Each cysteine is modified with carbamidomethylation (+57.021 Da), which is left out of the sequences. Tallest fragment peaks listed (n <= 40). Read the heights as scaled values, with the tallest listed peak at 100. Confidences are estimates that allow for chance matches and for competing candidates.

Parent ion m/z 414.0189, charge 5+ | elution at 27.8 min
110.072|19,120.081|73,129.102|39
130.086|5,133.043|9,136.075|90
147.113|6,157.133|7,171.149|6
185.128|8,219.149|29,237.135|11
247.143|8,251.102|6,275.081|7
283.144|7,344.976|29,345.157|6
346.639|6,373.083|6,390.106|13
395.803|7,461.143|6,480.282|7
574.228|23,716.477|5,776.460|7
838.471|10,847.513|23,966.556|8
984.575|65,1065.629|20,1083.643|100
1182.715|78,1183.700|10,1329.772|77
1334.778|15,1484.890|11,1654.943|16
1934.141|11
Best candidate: IACNDYFVVHMKQKGKK
Est. probability: 99%
Close rivals: none found
Modified residues: only the fixed ones | Chemical formula: C92H148N26O24S2 | Calculated mass: 2065.0601 Da | Mass error: -1.0 ppm | Backbone bonds with an ion: 10 of 16 | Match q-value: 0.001 | Protein: Protein S100-A10 (S100A10, P60903) | Protein positions: 81-97 | Taxon: Homo sapiens | Precursor neutral mass: 2065.058 Da
Fragment assignments:
- H immonium, 110.072
- F immonium, 120.081
- y1-H2O+, 129.102
- y1-NH3+, 130.086
- C(cam) immonium, 133.043
- Y immonium, 136.075
- y1+, 147.113
- a2+, 157.133
- b2+, 185.128
- int FV-CO, 219.149
- int VH, 237.135
- int FV, 247.143
- int CN, 275.081
- b3+, 345.157
- int CND, 390.106
- int ACND, 461.143
- b5+, 574.228
- y6+, 716.477
- y7+, 847.513
- y8+, 984.575
- y9+, 1083.643
- y10+, 1182.715
- y11+, 1329.772

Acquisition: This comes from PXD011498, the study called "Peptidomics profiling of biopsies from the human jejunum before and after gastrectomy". The material is from Homo sapiens. Sample conditions: material: jejunum biopsy tissue; extract: peptides, guanidine HCl homogenate, acetonitrile precipitation, HLB solid phase extraction, reduced and alkylated. The experiment did not involve protease digestion of the sample. Note that the instrument was Q Exactive.